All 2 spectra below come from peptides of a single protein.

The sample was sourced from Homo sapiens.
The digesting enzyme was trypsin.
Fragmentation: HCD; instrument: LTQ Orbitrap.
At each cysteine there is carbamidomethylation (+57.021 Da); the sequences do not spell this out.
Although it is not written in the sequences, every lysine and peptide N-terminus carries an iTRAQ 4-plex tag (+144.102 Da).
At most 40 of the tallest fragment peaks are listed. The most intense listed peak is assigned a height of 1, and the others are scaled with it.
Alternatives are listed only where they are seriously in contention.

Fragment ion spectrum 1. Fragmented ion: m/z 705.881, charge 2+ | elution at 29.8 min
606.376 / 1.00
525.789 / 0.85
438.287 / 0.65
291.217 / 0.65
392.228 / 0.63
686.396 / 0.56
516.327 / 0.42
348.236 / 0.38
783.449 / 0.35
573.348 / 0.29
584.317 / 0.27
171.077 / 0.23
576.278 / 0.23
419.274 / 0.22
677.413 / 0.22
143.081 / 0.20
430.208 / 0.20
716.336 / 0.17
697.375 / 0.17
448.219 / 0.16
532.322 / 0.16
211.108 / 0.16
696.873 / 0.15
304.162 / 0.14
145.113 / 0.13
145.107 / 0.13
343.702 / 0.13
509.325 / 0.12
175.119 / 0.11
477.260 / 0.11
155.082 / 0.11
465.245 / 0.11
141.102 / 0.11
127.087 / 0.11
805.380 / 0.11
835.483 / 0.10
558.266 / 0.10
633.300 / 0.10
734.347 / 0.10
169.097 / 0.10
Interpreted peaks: int AP-CO = 141.102 | int AP = 169.097 | y_1 = 291.217 | b_3-H2O = 430.208 | y_2 = 438.287 | b_3 = 448.219 | y_3 = 509.325 | y_9^2 = 525.789 | b_4-H2O = 558.266 | b_4 = 576.278 | y_4 = 606.376 | b_5 = 633.300 | y_5 = 677.413 | parent-H2O^2 = 696.873 | parent-NH3^2 = 697.375 | b_6-H2O = 716.336 | b_6 = 734.347 | b_7 = 805.380 | y_7 = 835.483
Sequences that fit:
#1 SESQGTAPAFK 90%

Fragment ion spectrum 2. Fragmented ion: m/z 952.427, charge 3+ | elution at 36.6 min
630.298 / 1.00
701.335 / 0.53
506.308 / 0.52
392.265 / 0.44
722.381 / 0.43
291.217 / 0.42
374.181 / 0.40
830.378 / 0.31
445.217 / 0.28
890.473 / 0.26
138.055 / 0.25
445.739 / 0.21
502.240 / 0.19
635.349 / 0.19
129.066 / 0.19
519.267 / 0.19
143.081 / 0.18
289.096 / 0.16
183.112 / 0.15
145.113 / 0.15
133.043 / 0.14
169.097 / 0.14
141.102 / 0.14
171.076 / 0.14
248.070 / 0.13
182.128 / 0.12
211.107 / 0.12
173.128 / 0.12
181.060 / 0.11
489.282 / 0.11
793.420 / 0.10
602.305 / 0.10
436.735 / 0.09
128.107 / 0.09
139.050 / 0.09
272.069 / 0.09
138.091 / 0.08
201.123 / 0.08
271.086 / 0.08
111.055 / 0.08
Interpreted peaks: int AG = 129.066 | Imm-C(cam) = 133.043 | int AP-CO = 141.102 | int AP = 169.097 | int VT-CO = 173.128 | int VT-H2O = 183.112 | int VT = 201.123 | int CS = 248.070 | int CQ = 289.096 | y_1 = 291.217 | b_2 = 374.181 | y_2 = 392.265 | y_7-H2O^2 = 436.735 | b_3 = 445.217 | y_7^2 = 445.739 | y_3-NH3 = 489.282 | b_4 = 502.240 | y_3 = 506.308 | a_5 = 602.305 | b_5 = 630.298 | y_4 = 635.349 | b_6 = 701.335 | y_5 = 722.381 | y_6 = 793.420 | b_7 = 830.378 | y_7 = 890.473
Sequences that fit:
#1 NDAGQAECSCQVTVDDAPASENTK 99%

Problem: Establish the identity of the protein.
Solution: Myosin light chain kinase, smooth muscle (MYLK, Q15746).